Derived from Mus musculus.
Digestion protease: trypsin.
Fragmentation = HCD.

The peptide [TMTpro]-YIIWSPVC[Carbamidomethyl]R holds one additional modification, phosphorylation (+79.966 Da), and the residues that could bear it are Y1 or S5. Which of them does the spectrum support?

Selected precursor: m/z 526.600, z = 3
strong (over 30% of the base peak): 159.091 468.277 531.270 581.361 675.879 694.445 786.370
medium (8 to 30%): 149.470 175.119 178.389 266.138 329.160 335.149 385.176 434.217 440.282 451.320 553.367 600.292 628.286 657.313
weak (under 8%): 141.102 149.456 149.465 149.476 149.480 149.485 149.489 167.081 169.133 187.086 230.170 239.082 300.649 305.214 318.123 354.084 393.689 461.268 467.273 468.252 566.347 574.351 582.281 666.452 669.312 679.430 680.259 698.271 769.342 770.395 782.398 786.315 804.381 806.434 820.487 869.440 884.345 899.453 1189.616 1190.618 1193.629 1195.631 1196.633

The site is S5, and the peptide is written [TMTpro]-YIIWS[Phospho]PVC[Carbamidomethyl]R. Take b1 at 468.277, b2 at 581.361 and b3 at 694.445: this evidence fits S5 and not Y1.

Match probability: 0.99
Fragment assignments: 159.091: immonium W, 175.119: y1, 266.138: y4^2+, 300.649: y5-H3PO4^2+, 305.214: cleaved tag, 318.123: y2-NH3, 335.149: y2, 354.084: int. WS[Phospho], 393.689: y6-H3PO4^2+, 434.217: y3, 440.282: a1, 468.277: b1, 531.270: y4, 553.367: a2, 581.361: b2, 600.292: y5-H3PO4, 666.452: a3, 680.259: y5-H2O, 694.445: b3, 698.271: y5, 786.370: y6-H3PO4, 884.345: y6, 899.453: y7-H3PO4